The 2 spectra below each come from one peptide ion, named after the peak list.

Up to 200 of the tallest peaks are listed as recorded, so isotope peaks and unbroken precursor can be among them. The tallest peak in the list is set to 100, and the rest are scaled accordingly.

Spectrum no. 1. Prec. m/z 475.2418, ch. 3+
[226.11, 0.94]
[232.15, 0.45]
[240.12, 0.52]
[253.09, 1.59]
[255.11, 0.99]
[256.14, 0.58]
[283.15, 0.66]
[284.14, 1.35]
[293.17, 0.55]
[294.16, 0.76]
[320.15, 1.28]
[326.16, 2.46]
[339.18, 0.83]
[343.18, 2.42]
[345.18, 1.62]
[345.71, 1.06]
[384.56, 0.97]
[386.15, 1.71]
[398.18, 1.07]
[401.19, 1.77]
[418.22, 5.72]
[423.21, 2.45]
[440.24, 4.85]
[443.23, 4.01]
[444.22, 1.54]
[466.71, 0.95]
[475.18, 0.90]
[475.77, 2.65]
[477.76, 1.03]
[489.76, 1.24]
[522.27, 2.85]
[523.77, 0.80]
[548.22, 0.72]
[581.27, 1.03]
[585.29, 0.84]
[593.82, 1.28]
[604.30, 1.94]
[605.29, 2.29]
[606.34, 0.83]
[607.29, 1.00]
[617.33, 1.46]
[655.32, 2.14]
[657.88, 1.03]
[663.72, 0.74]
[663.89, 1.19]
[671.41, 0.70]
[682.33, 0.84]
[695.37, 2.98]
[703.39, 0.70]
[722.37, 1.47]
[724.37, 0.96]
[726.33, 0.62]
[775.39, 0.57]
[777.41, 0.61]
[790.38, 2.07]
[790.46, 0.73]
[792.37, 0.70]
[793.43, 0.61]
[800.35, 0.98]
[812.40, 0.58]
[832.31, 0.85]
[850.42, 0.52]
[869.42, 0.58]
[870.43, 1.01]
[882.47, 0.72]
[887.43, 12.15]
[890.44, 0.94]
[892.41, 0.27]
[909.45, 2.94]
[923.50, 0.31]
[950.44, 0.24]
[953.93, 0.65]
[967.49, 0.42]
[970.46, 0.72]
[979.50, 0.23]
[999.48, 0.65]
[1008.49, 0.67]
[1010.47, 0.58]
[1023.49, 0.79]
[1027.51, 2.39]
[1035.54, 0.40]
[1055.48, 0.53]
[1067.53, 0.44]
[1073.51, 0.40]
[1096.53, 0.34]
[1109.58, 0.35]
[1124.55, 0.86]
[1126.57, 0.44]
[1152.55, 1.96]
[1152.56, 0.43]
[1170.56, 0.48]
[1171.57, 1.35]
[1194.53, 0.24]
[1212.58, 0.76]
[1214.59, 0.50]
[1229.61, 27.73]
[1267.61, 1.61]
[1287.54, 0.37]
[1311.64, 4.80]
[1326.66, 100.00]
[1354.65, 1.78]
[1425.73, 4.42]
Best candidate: PPWRPWWWGR
Probability correct: 99%
Lower-ranked matches: none found
Annotation: {"418.22": "y3", "604.30": "y4", "790.38": "y5", "887.43": "y6", "444.22": "y6++", "522.27": "y7++", "1229.61": "y8", "1326.66": "y9", "401.19": "y3-NH3", "1212.58": "y8-NH3", "655.32": "y9-NH3++", "256.14": "int(PW-CO)", "284.14": "int(PW)", "343.18": "int(WR)", "440.24": "int(PWR)", "909.45": "int(PWRPWW)"}

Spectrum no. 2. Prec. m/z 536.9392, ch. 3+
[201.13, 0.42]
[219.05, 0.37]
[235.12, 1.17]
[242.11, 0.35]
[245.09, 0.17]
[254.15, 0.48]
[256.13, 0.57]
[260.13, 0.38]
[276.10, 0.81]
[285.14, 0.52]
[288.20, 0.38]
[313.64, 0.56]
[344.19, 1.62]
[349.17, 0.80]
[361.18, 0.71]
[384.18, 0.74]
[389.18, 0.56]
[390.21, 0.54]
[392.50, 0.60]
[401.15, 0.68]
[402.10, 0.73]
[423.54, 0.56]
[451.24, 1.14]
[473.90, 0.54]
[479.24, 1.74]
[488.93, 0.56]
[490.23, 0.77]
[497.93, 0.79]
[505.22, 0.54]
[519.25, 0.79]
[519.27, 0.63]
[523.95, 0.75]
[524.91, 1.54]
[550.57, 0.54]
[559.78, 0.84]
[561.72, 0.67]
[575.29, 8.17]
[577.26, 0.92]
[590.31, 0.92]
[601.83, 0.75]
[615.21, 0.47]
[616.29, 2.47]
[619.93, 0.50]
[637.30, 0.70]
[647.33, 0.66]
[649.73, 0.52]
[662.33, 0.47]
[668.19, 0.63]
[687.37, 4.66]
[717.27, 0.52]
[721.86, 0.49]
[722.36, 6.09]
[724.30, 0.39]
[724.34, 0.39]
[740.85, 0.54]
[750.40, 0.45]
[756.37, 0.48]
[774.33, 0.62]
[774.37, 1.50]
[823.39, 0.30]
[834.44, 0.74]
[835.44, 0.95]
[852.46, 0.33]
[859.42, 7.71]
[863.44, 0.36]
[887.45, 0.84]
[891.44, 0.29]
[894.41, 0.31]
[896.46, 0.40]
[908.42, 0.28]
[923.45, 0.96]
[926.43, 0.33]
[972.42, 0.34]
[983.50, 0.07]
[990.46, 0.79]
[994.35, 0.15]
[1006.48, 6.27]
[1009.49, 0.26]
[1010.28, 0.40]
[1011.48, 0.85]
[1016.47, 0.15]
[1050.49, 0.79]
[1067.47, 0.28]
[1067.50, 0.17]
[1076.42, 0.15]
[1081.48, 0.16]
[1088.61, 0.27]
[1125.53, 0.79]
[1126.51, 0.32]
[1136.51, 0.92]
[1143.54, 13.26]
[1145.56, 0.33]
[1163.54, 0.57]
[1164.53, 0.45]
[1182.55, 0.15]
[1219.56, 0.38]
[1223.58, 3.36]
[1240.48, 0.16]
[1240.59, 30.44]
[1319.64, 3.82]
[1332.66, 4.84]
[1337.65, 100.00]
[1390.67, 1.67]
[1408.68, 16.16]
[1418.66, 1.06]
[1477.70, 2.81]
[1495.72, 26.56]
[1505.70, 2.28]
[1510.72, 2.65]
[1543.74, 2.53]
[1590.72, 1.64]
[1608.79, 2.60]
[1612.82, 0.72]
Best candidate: LSAPPHFHFGQTNR
Probability correct: 99%
Lower-ranked matches: none found
Annotation: {"390.21": "y3", "575.29": "y5", "722.36": "y6", "859.42": "y7", "1006.48": "y8", "1143.54": "y9", "1240.59": "y10", "1337.65": "y11", "1408.68": "y12", "1495.72": "y13", "750.40": "b7", "887.45": "b8", "1125.53": "y9-H2O", "1126.51": "y9-NH3", "1223.58": "y10-NH3", "1319.64": "y11-H2O", "1390.67": "y12-H2O", "1477.70": "y13-H2O", "254.15": "b3-H2O", "256.13": "int(SAP)", "479.24": "int(PPHF)", "519.25": "int(PHFH)"}

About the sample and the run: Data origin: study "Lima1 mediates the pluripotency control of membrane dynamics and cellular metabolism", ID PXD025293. The origin of the sample is Mus musculus. The study examines the role of Lima1 in mouse embryos and pluripotent stem cells, including its control by the naive pluripotency circuit and its function in membrane blebbing and mitochondrial energetics. This proteomics dataset identifies potential Lima1 interactors by proximity-dependent biotinylation followed by enrichment of biotinylated peptides. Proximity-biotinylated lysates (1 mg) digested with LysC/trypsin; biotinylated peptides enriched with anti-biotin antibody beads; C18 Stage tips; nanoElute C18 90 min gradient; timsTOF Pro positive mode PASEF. Protease: trypsin. Tandem mass spectra were obtained on timsTOF Pro. These are deconvoluted peaks, so an ion of higher charge, the precursor included, can appear at its 1+ m/z.